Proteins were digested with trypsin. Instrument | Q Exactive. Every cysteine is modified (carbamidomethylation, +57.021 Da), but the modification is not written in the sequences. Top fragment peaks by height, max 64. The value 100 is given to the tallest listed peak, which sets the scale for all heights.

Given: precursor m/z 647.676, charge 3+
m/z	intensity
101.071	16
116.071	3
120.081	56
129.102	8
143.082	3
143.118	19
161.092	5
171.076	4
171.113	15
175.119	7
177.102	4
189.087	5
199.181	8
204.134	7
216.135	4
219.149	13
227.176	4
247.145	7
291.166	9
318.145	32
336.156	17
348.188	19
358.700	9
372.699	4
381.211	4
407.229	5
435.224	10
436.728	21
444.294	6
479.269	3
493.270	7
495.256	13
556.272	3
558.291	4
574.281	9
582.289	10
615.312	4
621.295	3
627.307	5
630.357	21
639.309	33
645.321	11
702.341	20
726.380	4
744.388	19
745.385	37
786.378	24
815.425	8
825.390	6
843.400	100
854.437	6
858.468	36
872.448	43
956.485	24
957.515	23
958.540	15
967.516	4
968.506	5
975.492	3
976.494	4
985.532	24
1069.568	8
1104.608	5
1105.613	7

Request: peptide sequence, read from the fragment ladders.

The neutral mass is 1940.006 Da for the 3+ precursor at m/z 647.676.

The y ladder begins at 19.018 (water plus a proton) and is read from the C-terminus:
y2 204.134: +185.116 = a gap, perhaps G + K
y3 291.166: +87.032 = S
y4 348.188: +57.022 = G
y5 495.256: +147.068 = F
y6 582.289: +87.033 = S
y7 639.309: +57.020 = G
y8 786.378: +147.069 = F
y9 843.400: +57.022 = G
y10 956.485: +113.085 = L/I
y11 1069.568: +113.083 = L/I
Whole peptide (MH+) minus the last y ion: 871.45 = an unassigned stretch

b ladder, read from the N-terminal end, beginning with a proton (1.007):
b2 171.113: +170.106 = a gap, perhaps A + V, or G + L/I
b? 558.291: +387.178 = an unassigned stretch
b? 645.321: +87.030 = S
b? 744.388: +99.067 = V
b? 872.448: +128.060 = Q
b? 985.532: +113.084 = L/I

So far the sequence reads [gap 170.106][gap 387.178]SVQLLGFGSFGS[gap 185.116], with masses in place of the unread parts. Leu and Ile weigh the same, so both are written L.

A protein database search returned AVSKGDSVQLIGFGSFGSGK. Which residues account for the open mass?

170.106 Da is AV, whose residues add up to 170.106.
387.178 Da is SKGD, whose residues add up to 387.175.
185.116 Da is GK, whose residues add up to 185.116.
Calculated mass 1940.000 Da; observed 1940.006 Da.

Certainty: 0.99
Labelled peaks: 204.134 y2; 291.166 y3; 348.188 y4; 495.256 y5; 582.289 y6; 639.309 y7; 786.378 y8; 843.400 y9; 956.485 y10; 1069.568 y11; 171.113 b2; 558.291 b6; 645.321 b7; 744.388 b8; 372.699 b8^2; 872.448 b9; 436.728 b9^2; 985.532 b10; 493.270 b10^2; 129.102 y1-H2O; 621.295 y7-H2O; 825.390 y9-H2O; 627.307 b7-H2O; 726.380 b8-H2O; 854.437 b9-H2O; 967.516 b10-H2O; 968.506 b10-NH3; 143.118 a2; 199.181 int(LI-CO); 216.135 int(SK); 227.176 int(LI); 101.071 Imm-Q; 120.081 Imm-F